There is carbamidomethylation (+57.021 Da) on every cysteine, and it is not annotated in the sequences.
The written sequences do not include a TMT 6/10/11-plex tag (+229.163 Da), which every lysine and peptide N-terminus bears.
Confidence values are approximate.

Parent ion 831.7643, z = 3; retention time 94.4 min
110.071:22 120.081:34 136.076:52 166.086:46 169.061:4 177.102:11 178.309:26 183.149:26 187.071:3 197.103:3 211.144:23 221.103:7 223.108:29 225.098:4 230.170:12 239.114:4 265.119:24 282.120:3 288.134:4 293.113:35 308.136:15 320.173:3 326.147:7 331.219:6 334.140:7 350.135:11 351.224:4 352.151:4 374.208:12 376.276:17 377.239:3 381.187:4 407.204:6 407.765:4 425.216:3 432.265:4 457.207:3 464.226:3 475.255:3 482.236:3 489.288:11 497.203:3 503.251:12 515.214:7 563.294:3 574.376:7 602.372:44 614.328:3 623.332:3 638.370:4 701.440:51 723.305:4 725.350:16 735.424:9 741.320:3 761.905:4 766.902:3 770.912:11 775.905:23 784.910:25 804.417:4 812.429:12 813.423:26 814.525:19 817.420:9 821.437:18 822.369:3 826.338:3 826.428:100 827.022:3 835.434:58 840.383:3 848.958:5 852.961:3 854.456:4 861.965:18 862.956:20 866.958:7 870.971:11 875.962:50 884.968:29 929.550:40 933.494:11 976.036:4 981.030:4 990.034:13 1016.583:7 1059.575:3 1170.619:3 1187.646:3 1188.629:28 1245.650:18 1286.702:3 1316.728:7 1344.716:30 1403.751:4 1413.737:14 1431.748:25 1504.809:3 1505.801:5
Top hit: TTGIVLDSGDGVSHTVPIYEGF
Probability correct: 99%
Modifications: only the fixed ones | Calculated monoisotopic mass: 2492.2638 Da | Precursor mass error: +2.9 ppm | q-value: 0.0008 | Neutral mass: 2492.271 Da | Specificity: one end was not made by the enzyme | Order taken from the database: G9-D10
Matched peaks:
110.071: immonium H
120.081: immonium F
136.076: immonium Y
166.086: y1
169.061: int EG-H2O
183.149: int PI-CO
187.071: int EG
197.103: int SH-CO
211.144: int PI
221.103: int HT-H2O
223.108: y2
225.098: int SH
230.170: whole tag
239.114: int HT
265.119: int YE-CO
293.113: int YE
308.136: int SHT-H2O
326.147: int SHT
331.219: b1
334.140: y3-H2O
350.135: int YEG
352.151: y3
374.208: int PIY
381.187: int GVSH
425.216: int VSHT
432.265: b2
489.288: b3
497.203: y4-H2O
503.251: int PIYE
515.214: y4
574.376: a4
602.372: b4
701.440: b5
725.350: y6
775.905: b14-H2O++
784.910: b14++
814.525: b6
826.428: b15-H2O++
835.434: b15++
840.383: y16++
875.962: b16-H2O++
884.968: b16++
929.550: b7
933.494: b17++
981.030: b18-H2O++
990.034: b18++
1016.583: b8
1170.619: b10-H2O
1188.629: b10
1245.650: b11
1316.728: a12
1344.716: b12
1403.751: a13
1413.737: b13-H2O
1431.748: b13

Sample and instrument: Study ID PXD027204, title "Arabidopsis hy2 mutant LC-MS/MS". Source species: Arabidopsis thaliana. The study asks how the phytochromobilin synthase gene HY2 takes part in the salt stress response of Arabidopsis. Seedlings of wild type (Col-4) and the hy2 mutant were treated with 200 mM NaCl or water (mock) for 5 h. Proteins were compared by TMT6-labelled quantitative proteomics with peptide pre-fractionation. Sample conditions: strain: Col-4; material: seedlings; genotype: wild type; medium: half-strength Murashige and Skoog, 1% sucrose, agar; fraction: 5. The protease here was trypsin. Which instrument and fragmentation? Orbitrap Fusion Lumos and HCD.